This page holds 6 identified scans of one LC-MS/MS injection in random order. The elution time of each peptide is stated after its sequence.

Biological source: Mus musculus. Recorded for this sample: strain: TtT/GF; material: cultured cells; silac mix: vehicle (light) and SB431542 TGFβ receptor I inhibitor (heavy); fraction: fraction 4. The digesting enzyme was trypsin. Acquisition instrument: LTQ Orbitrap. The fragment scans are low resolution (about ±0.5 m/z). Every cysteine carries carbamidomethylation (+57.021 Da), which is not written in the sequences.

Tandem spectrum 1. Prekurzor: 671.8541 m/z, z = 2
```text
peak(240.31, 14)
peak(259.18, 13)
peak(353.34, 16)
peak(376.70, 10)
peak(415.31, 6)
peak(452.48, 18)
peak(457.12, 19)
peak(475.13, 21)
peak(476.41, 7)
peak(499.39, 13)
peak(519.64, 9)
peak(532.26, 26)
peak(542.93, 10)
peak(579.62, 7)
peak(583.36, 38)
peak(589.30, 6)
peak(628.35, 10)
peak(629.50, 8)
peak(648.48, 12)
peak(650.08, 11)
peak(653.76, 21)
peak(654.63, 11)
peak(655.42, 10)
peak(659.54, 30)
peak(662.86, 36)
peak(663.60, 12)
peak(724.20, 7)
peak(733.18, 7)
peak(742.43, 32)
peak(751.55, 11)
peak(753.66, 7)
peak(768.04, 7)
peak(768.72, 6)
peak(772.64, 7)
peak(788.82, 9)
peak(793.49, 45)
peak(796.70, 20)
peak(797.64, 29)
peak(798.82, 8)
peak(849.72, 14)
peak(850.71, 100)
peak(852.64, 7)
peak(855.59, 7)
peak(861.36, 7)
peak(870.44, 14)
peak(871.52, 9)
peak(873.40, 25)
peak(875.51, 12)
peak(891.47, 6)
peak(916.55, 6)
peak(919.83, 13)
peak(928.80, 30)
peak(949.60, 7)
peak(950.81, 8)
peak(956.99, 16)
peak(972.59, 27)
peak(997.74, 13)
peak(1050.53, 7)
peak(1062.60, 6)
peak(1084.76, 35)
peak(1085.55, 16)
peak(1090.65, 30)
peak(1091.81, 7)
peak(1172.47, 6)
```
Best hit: EESFGPIMVISK(+6) - near certain
Fragment matches: y2 (240.31) | b2 (259.18) | y3 (353.34) | y4 (452.48) | y9^2+ (499.39) | b5-H2O (532.26) | y10^2+ (542.93) | y5 (583.36) | p-H2O^2+ (662.86) | b7-H2O (742.43) | y7 (793.49) | y8 (850.71) | b8 (891.47) | b9-H2O (972.59) | y9 (997.74) | y10 (1084.76)
RT: 63.6 min

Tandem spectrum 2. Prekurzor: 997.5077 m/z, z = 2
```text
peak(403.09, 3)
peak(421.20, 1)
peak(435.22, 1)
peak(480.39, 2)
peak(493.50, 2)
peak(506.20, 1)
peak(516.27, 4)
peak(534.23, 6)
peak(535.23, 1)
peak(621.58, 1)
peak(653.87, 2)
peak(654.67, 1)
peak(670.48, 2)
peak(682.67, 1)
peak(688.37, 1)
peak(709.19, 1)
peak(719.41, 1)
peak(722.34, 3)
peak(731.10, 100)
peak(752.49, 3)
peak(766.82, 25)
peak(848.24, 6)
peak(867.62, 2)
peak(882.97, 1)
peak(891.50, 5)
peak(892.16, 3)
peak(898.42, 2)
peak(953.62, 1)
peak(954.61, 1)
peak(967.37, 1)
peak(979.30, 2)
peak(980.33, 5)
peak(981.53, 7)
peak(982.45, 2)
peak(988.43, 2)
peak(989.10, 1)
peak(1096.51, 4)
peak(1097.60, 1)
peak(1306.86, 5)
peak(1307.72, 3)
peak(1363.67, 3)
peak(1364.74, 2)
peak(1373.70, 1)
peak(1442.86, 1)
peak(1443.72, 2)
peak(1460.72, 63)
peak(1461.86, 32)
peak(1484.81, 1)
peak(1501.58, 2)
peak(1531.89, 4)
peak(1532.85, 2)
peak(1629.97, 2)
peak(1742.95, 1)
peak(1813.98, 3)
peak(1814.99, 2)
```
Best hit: VLSYAPGPLDNDMQQLAR(+6) - near certain
Fragment matches: b5-H2O (516.27) | b5 (534.23) | b5 13C (535.23) | y13^2+ (731.10) | y6 (752.49) | y14^2+ (766.82) | y15^2+ (848.24) | y16^2+ (891.50) | y8 (981.53) | y8 13C (982.45) | y9 (1096.51) | y9 13C (1097.60) | y11 (1306.86) | y11 13C (1307.72) | y12 (1363.67) | y12 13C (1364.74) | y13 (1460.72) | y13 13C (1461.86) | y14 (1531.89) | y14 13C (1532.85) | b17 (1813.98) | b17 13C (1814.99)
RT: 66.6 min

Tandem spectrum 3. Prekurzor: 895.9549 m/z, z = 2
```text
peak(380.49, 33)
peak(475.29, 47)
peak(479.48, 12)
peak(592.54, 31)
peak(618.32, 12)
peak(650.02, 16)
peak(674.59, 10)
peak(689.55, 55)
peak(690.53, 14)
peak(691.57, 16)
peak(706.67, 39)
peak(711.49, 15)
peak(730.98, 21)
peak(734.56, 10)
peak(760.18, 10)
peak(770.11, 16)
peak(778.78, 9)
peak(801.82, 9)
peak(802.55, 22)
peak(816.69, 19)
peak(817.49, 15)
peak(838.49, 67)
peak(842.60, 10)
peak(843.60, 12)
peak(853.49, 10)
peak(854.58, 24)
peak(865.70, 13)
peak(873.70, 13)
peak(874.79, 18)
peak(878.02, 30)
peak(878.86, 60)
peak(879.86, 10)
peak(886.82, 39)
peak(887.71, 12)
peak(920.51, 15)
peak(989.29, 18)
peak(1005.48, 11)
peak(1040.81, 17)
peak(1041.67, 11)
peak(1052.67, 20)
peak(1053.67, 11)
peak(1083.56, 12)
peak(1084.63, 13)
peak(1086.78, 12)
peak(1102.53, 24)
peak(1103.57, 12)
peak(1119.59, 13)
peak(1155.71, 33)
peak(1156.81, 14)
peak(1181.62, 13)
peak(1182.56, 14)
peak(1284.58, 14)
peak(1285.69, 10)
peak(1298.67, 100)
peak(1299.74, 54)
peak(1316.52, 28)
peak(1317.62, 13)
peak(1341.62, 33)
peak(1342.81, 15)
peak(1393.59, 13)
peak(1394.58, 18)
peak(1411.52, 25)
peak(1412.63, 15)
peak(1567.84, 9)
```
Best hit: FSNTGEDWYVLVGVAK(+6) - near certain
Fragment matches: y4 (380.49) | y5 (479.48) | y6 (592.54) | b6-H2O (618.32) | y7-NH3 (674.59) | y7 (691.57) | y8 (854.58) | p-H2O^2+ (886.82) | b8-NH3 (920.51) | y9 (1040.81) | y9 13C (1041.67) | b9-NH3 (1083.56) | y10 (1155.71) | y10 13C (1156.81) | b10-H2O (1181.62) | b10-NH3 (1182.56) | y11 or a11 (1284.58) | y12 (1341.62) | y12 13C (1342.81) | b12-H2O (1393.59) | b12-NH3 (1394.58) | b12 (1411.52) | b12 13C (1412.63) | b14 (1567.84)
RT: 78.5 min

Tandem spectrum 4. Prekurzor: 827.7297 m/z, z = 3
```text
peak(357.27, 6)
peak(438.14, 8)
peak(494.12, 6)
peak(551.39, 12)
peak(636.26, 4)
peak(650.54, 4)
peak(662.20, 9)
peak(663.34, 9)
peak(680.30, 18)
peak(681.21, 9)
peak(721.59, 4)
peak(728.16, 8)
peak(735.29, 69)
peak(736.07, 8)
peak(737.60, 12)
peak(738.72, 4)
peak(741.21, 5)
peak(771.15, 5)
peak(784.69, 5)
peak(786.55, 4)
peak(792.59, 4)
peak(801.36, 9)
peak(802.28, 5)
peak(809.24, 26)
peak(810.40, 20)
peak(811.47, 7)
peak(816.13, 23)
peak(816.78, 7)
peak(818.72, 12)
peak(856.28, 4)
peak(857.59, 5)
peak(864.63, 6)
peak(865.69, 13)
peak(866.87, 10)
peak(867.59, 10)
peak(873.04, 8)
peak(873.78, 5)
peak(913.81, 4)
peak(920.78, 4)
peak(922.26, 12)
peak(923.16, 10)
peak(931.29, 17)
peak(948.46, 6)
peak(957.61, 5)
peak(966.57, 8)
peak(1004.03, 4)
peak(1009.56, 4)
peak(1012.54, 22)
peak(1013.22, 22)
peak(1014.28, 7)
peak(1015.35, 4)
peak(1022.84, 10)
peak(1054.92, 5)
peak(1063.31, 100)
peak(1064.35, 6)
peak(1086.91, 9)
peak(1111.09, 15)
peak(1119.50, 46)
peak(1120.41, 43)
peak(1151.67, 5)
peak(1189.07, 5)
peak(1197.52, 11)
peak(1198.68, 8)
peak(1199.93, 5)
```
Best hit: NELTYQMEQDHNLQSVLQER(+6) - near certain
Fragment matches: b3 (357.27) | y3 (438.14) | y4 (551.39) | y5 (650.54) | y12-H2O^2+ (728.16) | y6 (737.60) | y6 13C (738.72) | y13^2+ (801.36) | b13^2+ (809.24) | y7 (865.69) | b14^2+ (873.04) | y15-H2O^2+ (922.26) | y15^2+ (931.29) | b8 (1009.56) | y16^2+ (1012.54) | b17^2+ (1022.84) | y17^2+ (1063.31) | b18^2+ (1086.91) | y18^2+ (1119.50)
RT: 61.4 min

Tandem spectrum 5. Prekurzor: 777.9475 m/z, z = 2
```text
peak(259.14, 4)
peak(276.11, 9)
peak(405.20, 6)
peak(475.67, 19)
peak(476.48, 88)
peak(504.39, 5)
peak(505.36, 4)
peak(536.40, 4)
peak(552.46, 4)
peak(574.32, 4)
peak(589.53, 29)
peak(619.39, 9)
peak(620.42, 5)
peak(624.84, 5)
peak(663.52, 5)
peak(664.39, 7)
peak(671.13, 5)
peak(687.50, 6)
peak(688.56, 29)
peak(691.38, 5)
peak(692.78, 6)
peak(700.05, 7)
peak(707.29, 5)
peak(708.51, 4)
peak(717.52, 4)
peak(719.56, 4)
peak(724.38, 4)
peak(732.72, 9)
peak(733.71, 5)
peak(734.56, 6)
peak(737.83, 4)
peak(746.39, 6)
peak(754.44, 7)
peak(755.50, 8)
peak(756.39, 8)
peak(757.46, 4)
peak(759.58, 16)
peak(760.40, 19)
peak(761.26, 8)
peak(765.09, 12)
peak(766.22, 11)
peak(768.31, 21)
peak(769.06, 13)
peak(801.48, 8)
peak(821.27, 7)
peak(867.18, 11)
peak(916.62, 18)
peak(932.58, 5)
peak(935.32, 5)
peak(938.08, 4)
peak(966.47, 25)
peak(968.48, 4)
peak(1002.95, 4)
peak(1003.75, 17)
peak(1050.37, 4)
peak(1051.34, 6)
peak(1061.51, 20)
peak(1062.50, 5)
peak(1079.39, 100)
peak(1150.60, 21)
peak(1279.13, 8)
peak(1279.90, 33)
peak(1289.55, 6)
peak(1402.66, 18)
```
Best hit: FQEFSDIVIPLIK(+6) - near certain
Fragment matches: b2-NH3 (259.14) | b2 (276.11) | b3 (405.20) | y4 (476.48) | y5 (589.53) | y6 (688.56) | b6 (754.44) | y7 (801.48) | b7 (867.18) | y8 (916.62) | b8 (966.47) | y9 (1003.75) | b9-H2O (1061.51) | b9 (1079.39) | y10 (1150.60) | y11 (1279.90) | b11 (1289.55) | b12 (1402.66)
RT: 89.7 min

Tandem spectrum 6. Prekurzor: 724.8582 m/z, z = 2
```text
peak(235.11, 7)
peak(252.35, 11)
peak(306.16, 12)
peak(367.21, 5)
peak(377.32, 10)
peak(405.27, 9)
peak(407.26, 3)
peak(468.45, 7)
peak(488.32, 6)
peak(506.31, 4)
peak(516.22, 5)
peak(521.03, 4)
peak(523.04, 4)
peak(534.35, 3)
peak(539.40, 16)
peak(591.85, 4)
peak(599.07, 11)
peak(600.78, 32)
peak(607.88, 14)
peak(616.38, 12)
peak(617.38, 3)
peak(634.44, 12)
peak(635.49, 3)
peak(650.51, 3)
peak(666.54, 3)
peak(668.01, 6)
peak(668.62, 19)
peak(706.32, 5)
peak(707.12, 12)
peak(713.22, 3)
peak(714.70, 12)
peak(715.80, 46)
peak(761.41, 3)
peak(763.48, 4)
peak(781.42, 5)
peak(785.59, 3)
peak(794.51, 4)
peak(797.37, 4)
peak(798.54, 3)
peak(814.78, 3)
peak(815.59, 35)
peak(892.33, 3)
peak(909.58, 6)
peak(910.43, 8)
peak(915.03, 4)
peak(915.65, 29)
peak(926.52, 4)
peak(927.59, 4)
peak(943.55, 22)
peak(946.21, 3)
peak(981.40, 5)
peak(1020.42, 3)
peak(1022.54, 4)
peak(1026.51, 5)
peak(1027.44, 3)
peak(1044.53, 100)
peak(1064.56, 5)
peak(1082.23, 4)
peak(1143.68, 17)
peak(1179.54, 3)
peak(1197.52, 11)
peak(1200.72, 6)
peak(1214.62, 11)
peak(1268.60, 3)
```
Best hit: YAAVTQFEATDAR(+6) - near certain
Fragment matches: y2 (252.35) | b3 (306.16) | y3 (367.21) | a4 (377.32) | b4 (405.27) | y4 (468.45) | b5-H2O (488.32) | b5 (506.31) | y9^2+ (523.04) | y5 (539.40) | y11-H2O^2+ (599.07) | y11^2+ (607.88) | b6-H2O (616.38) | b6 (634.44) | b6 13C (635.49) | y6-H2O (650.51) | y6 (668.62) | p-H2O^2+ (715.80) | b7-H2O (763.48) | b7 (781.42) | y7-H2O (797.37) | y7 (815.59) | b8 (910.43) | y8-NH3 (926.52) | y8 (943.55) | b9 (981.40) | y9-H2O (1026.51) | y9-H2O 13C (1027.44) | y9 (1044.53) | b10-H2O (1064.56) | y10 (1143.68) | b11-H2O (1179.54) | b11 (1197.52) | y11 (1214.62)
RT: 39.3 min